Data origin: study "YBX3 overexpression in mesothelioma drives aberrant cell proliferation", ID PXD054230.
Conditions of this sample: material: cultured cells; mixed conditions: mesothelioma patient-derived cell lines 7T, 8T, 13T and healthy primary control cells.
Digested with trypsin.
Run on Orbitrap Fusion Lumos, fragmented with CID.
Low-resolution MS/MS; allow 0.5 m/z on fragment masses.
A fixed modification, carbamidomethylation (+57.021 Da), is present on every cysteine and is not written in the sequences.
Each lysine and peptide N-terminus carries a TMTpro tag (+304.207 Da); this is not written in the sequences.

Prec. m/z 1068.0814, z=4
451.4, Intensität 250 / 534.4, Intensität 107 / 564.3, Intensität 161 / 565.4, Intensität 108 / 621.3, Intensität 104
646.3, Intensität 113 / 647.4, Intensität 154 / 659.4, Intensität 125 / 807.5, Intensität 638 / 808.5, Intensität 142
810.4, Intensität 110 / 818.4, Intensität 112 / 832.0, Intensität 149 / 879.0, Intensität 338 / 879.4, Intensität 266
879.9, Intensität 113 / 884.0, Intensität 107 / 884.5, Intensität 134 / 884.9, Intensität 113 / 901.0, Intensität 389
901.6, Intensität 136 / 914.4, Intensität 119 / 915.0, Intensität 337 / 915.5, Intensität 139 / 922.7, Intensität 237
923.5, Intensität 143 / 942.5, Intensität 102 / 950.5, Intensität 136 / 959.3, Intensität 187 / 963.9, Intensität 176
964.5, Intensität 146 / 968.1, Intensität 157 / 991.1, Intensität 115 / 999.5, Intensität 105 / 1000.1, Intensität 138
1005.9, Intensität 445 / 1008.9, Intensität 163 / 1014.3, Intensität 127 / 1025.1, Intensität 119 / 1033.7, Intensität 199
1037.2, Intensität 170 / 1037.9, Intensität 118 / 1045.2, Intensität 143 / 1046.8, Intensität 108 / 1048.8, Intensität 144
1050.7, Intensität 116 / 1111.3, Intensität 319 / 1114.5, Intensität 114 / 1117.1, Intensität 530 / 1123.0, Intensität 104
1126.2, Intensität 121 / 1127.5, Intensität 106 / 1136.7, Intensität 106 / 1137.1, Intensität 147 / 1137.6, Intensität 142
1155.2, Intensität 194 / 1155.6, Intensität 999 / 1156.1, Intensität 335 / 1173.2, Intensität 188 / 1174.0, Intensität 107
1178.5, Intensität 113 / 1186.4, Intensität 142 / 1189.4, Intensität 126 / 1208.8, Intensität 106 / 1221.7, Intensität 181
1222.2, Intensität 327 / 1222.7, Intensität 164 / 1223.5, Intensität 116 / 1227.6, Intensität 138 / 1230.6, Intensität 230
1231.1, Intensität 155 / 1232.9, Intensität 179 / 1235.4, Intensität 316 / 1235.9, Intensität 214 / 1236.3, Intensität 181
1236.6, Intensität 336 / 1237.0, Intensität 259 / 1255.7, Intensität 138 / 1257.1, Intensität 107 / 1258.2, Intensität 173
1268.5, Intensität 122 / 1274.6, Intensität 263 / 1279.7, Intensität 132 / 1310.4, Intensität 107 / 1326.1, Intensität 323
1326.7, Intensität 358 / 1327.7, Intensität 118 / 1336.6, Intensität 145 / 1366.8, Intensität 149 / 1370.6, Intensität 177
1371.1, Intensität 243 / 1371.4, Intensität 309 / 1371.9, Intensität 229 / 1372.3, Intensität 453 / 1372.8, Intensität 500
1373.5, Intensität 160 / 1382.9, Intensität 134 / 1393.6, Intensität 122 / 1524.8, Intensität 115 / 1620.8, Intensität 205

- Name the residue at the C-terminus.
  Lysine, written K.

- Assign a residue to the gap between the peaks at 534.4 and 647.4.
  The peaks are 113.0 apart, matching leucine or isoleucine (L/I) with residue mass 113.1.

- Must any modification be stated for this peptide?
  Negative.

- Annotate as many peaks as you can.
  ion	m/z
y1	451.4
b2	534.4
y2	564.3
b3	647.4
y5	807.5
y5 isotope	808.5
b5	818.4
b14++	879.0
y11++	901.0
b15++	915.0
y6	922.7
y6 isotope	923.5
b23+++	1005.9
y17++	1221.7
b21++	1235.4
y9	1255.7
y19++	1326.1
b10	1336.6
b11	1393.6

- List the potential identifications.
  QTIGNSCGTIGLIHAVANNQDKLGFEDGSVLK
P(correct): 99%

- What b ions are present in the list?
  b2, b3, b5, b10, b11, b14, b15, b21 and b23.